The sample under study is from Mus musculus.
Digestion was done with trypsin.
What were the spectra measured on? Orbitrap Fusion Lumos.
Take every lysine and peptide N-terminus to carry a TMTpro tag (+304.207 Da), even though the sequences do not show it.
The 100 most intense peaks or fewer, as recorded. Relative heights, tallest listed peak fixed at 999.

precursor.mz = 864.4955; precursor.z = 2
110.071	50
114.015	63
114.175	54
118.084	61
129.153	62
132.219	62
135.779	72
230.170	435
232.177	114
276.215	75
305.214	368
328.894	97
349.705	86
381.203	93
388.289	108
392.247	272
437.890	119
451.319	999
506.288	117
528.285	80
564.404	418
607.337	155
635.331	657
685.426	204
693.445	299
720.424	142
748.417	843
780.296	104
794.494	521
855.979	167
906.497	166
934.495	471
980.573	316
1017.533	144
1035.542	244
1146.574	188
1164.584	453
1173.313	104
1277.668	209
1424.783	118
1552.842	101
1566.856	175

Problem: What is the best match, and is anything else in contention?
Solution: {"SNELWTEIK": "99%"}

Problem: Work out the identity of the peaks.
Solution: y1 (451.319) | y2 (564.404) | y3 (693.445) | y4 (794.494) | y5 (980.573) | b1 (392.247) | b2 (506.288) | b3 (635.331) | b4 (748.417) | b5 (934.495) | b6 (1035.542) | b7 (1164.584) | b8 (1277.668) | b6-H2O (1017.533) | b7-H2O (1146.574) | a3 (607.337) | a4 (720.424) | a5 (906.497) | p-NH3^2 (855.979) | whole tag (305.214)

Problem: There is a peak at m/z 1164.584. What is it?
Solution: Peak at m/z 1164.584, assigned b7: the first 7 residues (SNELWTE), charge 1+.

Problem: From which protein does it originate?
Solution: Exportin-2 (Cse1l, Q9ERK4), residues 166 to 174.

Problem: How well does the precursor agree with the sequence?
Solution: The theoretical value, m/z 864.4948, yields a relative error of +0.8 ppm.

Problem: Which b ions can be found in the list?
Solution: b1, b2, b3, b4, b5, b6, b7 and b8.